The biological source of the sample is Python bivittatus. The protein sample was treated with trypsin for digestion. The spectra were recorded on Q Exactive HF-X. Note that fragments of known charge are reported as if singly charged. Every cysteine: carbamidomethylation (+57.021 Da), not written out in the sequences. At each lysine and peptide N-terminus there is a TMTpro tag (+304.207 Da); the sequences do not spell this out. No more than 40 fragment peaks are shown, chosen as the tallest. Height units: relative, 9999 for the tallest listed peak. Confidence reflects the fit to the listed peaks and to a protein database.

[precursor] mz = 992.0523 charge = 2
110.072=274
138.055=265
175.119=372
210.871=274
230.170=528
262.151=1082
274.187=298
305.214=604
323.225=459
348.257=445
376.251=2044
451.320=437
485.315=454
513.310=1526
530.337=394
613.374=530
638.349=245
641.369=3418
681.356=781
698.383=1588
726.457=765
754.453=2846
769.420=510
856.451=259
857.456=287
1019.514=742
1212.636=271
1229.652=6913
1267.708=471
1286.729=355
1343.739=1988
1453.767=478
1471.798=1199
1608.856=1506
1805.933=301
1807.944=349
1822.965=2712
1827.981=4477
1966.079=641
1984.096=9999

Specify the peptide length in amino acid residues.
It has 15 residues.

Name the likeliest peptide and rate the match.
  AHQLPIYSAPPLESR 0.99

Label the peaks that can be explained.
y11	1229.652
b3	641.369
b4	754.453
b1	376.251
y6	698.383
b2	513.310
y2	262.151
y6-17	681.356
a4	726.457
y9	1019.514
tag ion	305.214
a3	613.374
y7	769.420
y13-17	1453.767
b9-18	1267.708
a2	485.315
a1	348.257
y1	175.119
immonium H	110.072
y11-17	1212.636
y8	856.451

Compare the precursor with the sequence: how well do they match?
Since the calculated m/z is 992.0528, the error works out to -0.5 ppm.

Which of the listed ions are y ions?
y1, y2, y6, y7, y8, y9 and y11.

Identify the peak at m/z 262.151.
The signal at m/z 262.151 is annotated y2: the last 2 residues (SR), charge 1+.